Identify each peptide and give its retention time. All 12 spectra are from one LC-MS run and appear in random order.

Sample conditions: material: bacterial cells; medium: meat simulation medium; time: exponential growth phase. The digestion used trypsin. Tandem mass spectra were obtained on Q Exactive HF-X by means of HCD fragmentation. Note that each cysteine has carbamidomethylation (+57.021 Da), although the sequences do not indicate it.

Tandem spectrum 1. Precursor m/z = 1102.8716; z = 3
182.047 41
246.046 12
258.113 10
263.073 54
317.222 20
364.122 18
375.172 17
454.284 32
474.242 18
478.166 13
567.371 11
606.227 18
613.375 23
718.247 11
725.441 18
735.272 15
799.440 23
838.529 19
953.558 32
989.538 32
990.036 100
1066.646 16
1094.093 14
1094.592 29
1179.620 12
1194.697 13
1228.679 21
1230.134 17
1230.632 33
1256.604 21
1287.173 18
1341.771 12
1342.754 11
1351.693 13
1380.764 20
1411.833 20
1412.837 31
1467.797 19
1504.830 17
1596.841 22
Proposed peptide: DM[Oxidation]TNQEITDLTMAMVESGEQIDLSAIHGIK, probability 99%
Marked peaks:
- 258.113: internal QE
- 263.073: b2
- 317.222: y3
- 364.122: b3
- 454.284: y4
- 478.166: b4
- 567.371: y5
- 606.227: b5
- 718.247: b6-17
- 725.441: y7
- 735.272: b6
- 838.529: y8
- 953.558: y9
- 1066.646: y10
- 1179.620: y22^2+
- 1194.697: y11
- 1230.134: y23^2+
- 1230.632: y23^2+ isotope
- 1380.764: y13
- 1467.797: y14
- 1596.841: y15
RT: 69.2 min

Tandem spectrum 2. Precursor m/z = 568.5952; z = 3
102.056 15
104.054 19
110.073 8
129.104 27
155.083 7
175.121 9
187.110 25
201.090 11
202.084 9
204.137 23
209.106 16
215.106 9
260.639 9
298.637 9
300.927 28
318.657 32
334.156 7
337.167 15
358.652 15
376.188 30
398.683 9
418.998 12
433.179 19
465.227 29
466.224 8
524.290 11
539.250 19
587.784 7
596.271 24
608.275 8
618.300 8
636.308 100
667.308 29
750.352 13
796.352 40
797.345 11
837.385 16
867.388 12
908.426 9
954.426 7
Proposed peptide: AHQQMAEASNPYGDGK, probability 99%
Marked peaks:
- 102.056: immonium E
- 104.054: immonium M
- 110.073: immonium H
- 129.104: y1-18
- 187.110: y2-17
- 201.090: internal AE
- 202.084: internal SN
- 204.137: y2
- 209.106: b2
- 298.637: b5^2+
- 318.657: y6^2+
- 334.156: b6^2+
- 337.167: b3
- 376.188: y4
- 398.683: b7^2+
- 433.179: internal PYGD
- 465.227: b4
- 539.250: y5
- 596.271: b5
- 618.300: y6-18
- 636.308: y6
- 667.308: b6
- 750.352: y7
- 796.352: b7
- 837.385: y8
- 867.388: b8
- 908.426: y9
- 954.426: b9
RT: 27.5 min

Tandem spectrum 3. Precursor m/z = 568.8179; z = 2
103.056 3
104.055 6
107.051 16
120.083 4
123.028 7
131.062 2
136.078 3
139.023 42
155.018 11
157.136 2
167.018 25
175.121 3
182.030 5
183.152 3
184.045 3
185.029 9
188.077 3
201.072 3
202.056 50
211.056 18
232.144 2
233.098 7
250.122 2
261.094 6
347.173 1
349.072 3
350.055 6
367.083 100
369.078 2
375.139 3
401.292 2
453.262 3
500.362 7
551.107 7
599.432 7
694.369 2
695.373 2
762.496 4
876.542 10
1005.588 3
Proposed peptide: MENYVVLLR, probability 99%
Marked peaks:
- 104.055: immonium M
- 136.078: immonium Y
- 175.121: y1
- 233.098: a2
- 261.094: b2
- 375.139: b3
- 401.292: y3
- 500.362: y4
- 599.432: y5
- 762.496: y6
- 876.542: y7
- 1005.588: y8
RT: 52.2 min

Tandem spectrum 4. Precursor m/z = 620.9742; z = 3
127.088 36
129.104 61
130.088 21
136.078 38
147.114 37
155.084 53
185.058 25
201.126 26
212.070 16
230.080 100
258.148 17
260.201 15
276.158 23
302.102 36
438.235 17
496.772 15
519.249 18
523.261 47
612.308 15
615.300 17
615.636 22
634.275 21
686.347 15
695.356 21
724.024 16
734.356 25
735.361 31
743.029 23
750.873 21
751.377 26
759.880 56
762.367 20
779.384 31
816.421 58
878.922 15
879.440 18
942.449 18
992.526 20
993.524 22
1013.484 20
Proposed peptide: DNLEEQKELKDNEEK, probability 99%
Marked peaks:
- 129.104: y1-18
- 130.088: y1-17
- 147.114: y1
- 212.070: b2-18
- 230.080: b2
- 258.148: y2-18
- 276.158: y2
- 438.235: y7^2+
- 519.249: y4
- 615.300: p-17^3+
- 615.636: p-17^3+ isotope
- 634.275: y5
- 686.347: y11-18^2+
- 695.356: y11^2+
- 750.873: y12-18^2+
- 751.377: y12-17^2+
- 759.880: y12^2+
- 762.367: y6
- 816.421: y13^2+
RT: 27.7 min

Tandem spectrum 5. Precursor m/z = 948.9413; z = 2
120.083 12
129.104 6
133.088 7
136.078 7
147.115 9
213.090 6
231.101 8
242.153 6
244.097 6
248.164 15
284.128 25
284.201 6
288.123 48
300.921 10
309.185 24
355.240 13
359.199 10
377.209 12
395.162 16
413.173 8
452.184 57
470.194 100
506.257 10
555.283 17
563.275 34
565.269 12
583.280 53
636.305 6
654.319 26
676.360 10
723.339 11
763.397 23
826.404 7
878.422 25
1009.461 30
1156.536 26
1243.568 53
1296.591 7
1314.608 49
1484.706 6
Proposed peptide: [Gln->pyro-Glu]-QATEGLASFMDSLGEETK, probability 99%
Marked peaks:
- 120.083: immonium F
- 129.104: y1-18
- 147.115: y1
- 213.090: internal TE-18
- 231.101: internal TE
- 242.153: internal GLA
- 248.164: y2
- 284.128: b3
- 288.123: internal TEG
- 359.199: y3-18
- 377.209: y3
- 395.162: b4-18
- 413.173: b4
- 452.184: b5-18
- 470.194: b5
- 506.257: y4
- 555.283: a6
- 563.275: y5
- 565.269: b6-18
- 583.280: b6
- 636.305: b7-18
- 654.319: b7
- 676.360: y6
- 723.339: b8-18
- 763.397: y7
- 878.422: y8
- 1009.461: y9
- 1156.536: y10
- 1243.568: y11
- 1296.591: y12-18
- 1314.608: y12
- 1484.706: y14
RT: 65.8 min

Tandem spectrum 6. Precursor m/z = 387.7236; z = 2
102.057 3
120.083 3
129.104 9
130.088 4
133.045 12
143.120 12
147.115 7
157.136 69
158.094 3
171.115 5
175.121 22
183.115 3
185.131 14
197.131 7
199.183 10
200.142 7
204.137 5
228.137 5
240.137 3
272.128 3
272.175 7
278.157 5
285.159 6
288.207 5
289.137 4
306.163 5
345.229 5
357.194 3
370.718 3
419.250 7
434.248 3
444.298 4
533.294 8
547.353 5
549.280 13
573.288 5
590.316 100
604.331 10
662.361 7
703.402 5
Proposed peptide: ALGNLMR, probability 99%
Marked peaks:
- 143.120: internal LG-28
- 157.136: a2
- 158.094: y1-17
- 171.115: internal LG
- 175.121: y1
- 185.131: b2
- 200.142: internal NL-28
- 228.137: internal NL
- 285.159: internal LGN
- 289.137: y2-17
- 306.163: y2
- 419.250: y3
- 533.294: y4
- 573.288: y5-17
- 590.316: y5
- 703.402: y6
RT: 38.7 min

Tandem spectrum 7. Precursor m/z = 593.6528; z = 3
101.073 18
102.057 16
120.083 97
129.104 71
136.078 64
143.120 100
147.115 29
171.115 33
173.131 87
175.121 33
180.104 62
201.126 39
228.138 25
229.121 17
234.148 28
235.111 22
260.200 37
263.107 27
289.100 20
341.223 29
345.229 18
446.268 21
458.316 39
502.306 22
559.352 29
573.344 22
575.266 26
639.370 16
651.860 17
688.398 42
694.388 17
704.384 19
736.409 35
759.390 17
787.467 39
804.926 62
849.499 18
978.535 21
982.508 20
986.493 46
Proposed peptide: AVSNEATKEIYDLGIR, probability 90%
Marked peaks:
- 102.057: immonium E
- 136.078: immonium Y
- 143.120: a2
- 171.115: b2
- 175.121: y1
- 345.229: y3
- 458.316: y4
- 573.344: y5
- 704.384: y12^2+
- 736.409: y6
- 804.926: y14^2+
- 849.499: y7
- 978.535: y8
Probable second peptide in the scan: IDKLYETQVELADLK, charge 3, m/z 593.34; its peaks: y1 147.115, b2 229.121, y2 260.200, y4 446.268, y5 559.352, y6 688.398, y7 787.467
RT: 49.2 min

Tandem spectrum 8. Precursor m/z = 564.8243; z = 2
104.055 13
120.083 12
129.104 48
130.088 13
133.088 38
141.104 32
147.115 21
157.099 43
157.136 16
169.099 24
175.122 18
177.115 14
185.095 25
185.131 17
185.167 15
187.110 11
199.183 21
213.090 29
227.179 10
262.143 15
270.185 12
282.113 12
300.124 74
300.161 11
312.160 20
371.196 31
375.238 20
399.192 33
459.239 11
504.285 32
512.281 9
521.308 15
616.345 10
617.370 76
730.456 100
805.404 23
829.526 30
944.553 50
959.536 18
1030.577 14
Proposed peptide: SPDVILESIR, probability 99%
Marked peaks:
- 157.099: a2
- 175.122: y1
- 185.095: b2
- 199.183: internal IL-28
- 213.090: internal PD
- 227.179: internal IL
- 282.113: b3-18
- 300.124: b3
- 312.160: internal PDV
- 371.196: a4
- 375.238: y3
- 399.192: b4
- 504.285: y4
- 512.281: b5
- 521.308: y9^2+
- 617.370: y5
- 730.456: y6
- 829.526: y7
- 944.553: y8
RT: 50.4 min

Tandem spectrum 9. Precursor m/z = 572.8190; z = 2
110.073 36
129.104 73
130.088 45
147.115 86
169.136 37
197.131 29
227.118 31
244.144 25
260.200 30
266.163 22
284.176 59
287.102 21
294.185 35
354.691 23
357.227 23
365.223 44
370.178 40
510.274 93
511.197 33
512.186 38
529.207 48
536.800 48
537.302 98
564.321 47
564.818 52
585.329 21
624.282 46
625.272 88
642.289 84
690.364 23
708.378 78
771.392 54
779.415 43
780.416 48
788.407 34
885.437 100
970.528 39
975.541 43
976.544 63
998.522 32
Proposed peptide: SRIPMGENLK, probability 99%
Marked peaks:
- 129.104: y1-18
- 130.088: y1-17
- 147.115: y1
- 227.118: b2-17
- 244.144: b2
- 260.200: y2
- 357.227: b3
- 585.329: b5
- 771.392: b7
- 788.407: y7
- 885.437: b8
- 970.528: a9
- 998.522: b9
Probable second peptide in the scan: QNNGNIPPVAPTPEHK, charge 3, m/z 571.64; its peaks: y2 284.176, y4 510.274, y6 708.378, y7 779.415, y9 975.541
RT: 33.3 min

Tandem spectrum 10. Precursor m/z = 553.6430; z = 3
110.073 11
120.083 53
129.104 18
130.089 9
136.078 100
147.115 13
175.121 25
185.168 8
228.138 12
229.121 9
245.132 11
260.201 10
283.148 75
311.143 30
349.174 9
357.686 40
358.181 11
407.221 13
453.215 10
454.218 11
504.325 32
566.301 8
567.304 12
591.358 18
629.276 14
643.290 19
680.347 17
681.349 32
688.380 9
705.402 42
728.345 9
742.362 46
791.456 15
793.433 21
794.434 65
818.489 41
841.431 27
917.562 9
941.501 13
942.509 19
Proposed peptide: IDYHNVVINSPFIK, probability 99%
Marked peaks:
- 110.073: immonium H
- 120.083: immonium F
- 129.104: y1-18
- 130.089: y1-17
- 136.078: immonium Y
- 147.115: y1
- 228.138: internal IN
- 229.121: b2
- 245.132: internal PF
- 260.201: y2
- 504.325: y4
- 591.358: y5
- 643.290: b5
- 688.380: y6-17
- 705.402: y6
- 742.362: b6
- 818.489: y7
- 841.431: b7
- 917.562: y8
Probable second peptide in the scan: YFLNLYDR, charge 2, m/z 552.29; its peaks: y1 175.121, b2 311.143, y3 453.215, y4 566.301, y5 680.347, y6 793.433
RT: 51.7 min

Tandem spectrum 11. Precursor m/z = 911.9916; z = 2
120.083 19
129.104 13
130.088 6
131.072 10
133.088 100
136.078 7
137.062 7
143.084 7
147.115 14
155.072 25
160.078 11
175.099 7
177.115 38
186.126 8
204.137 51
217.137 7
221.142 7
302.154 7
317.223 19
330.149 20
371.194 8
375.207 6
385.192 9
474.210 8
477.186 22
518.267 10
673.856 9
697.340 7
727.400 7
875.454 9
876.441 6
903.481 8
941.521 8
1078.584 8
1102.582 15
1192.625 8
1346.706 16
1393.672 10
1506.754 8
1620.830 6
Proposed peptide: AALDFLNHSFYNLIGK, probability 99%
Marked peaks:
- 120.083: immonium F
- 129.104: y1-18
- 130.088: y1-17
- 136.078: immonium Y
- 143.084: b2
- 147.115: y1
- 186.126: y2-18
- 204.137: y2
- 317.223: y3
- 371.194: b4
- 375.207: internal FLN
- 518.267: b5
- 697.340: b12^2+
- 903.481: p-17^2+
- 941.521: y8
- 1078.584: y9
- 1192.625: y10
- 1393.672: b12
- 1506.754: b13
RT: 61.6 min

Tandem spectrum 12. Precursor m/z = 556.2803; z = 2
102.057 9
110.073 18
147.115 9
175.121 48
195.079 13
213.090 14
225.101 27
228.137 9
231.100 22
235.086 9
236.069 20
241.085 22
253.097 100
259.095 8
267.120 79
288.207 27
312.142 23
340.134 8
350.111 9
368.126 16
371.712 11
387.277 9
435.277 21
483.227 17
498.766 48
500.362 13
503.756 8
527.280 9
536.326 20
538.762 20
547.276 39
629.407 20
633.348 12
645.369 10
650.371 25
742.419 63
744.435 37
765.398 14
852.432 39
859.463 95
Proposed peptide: DHDDELVLR, probability 99%
Marked peaks:
- 102.057: immonium E
- 110.073: immonium H
- 175.121: y1
- 225.101: a2
- 235.086: b2-18
- 253.097: b2
- 288.207: y2
- 340.134: a3
- 350.111: b3-18
- 368.126: b3
- 387.277: y3
- 498.766: y8^2+
- 500.362: y4
- 547.276: p-18^2+
- 629.407: y5
- 744.435: y6
- 859.463: y7
Probable second peptide in the scan: EESDNTFLR, charge 2, m/z 555.76; its peaks: b2 259.095, y3 435.277, y4 536.326, y5 650.371, y6 765.398, y7 852.432
RT: 37.4 min